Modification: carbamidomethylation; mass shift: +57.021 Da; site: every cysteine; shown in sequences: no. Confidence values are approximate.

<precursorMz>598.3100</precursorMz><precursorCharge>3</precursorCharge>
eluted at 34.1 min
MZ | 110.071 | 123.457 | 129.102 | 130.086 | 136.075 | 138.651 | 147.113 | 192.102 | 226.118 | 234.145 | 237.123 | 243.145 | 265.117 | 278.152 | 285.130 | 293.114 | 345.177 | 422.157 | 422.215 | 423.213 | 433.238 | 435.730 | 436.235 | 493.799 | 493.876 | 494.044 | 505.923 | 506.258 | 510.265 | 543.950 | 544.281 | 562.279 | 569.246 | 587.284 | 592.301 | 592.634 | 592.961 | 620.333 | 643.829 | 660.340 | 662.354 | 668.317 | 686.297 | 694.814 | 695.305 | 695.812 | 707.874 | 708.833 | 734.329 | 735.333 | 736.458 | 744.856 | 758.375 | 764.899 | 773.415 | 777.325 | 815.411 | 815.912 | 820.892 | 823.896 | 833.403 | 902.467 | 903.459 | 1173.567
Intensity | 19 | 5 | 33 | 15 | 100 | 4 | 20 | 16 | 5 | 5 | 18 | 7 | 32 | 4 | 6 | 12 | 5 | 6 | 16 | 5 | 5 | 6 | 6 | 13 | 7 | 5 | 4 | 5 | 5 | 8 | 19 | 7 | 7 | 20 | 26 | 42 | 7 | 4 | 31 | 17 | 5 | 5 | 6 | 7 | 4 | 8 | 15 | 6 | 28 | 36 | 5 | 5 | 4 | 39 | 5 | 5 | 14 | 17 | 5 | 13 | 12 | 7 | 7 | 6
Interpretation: YTNKISSEAHREVMK
Est. probability: 90%
Theoretical neutral mass: 1791.8938 Da
Precursor mass error: +8.0 ppm
Explained intensity: 62%
Protein: Xaa-Pro dipeptidase (PEPD, P12955)
Location: 197-211
Taxon: Homo sapiens
Residues the ladder does not order: S6-E8, A9-H10
Fragment annotation: imm. Y at 136.075, precursor-NH3+++ at 592.634, y(13)++ at 764.899, y(1)-H2O+ at 129.102, b(2)+ at 265.117, y(11)++ at 643.829, precursor-H2O+++ at 592.301, y(1)+ at 147.113, y(10)++ at 587.284, imm. H at 110.071, a(2)+ at 237.123, y(14)++ iso1 at 815.912, y(1)-NH3+ at 130.086, y(12)++ at 707.874, y(14)++ at 815.411, b(14)++ at 823.896, y(14)+++ at 543.950, internal NK at 243.145, b(12)++ at 708.833, y(7)++ iso1 at 436.235, y(7)++ at 435.730, y(10)+ at 1173.567, b(6)-H2O++ at 345.177, y(4)+ at 506.258, y(13)+++ at 510.265, y(5)+ at 662.354, b(13)++ at 758.375, b(5)+ at 620.333, y(2)+ at 278.152

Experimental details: The sample originates from Homo sapiens. The study asks which proteins released by acute myeloid leukemia blasts, either as soluble secreted factors or in extracellular vesicles such as exosomes, might mediate apoptosis resistance as measured by the Anti-Apoptotic Index. This part holds 10 runs in two series (A and B, five each). Conditions of this sample: clinical group: acute myeloid leukemia; method: Q Exactive LC-MS/MS. Protease used: trypsin. The peptide ions were fragmented by HCD.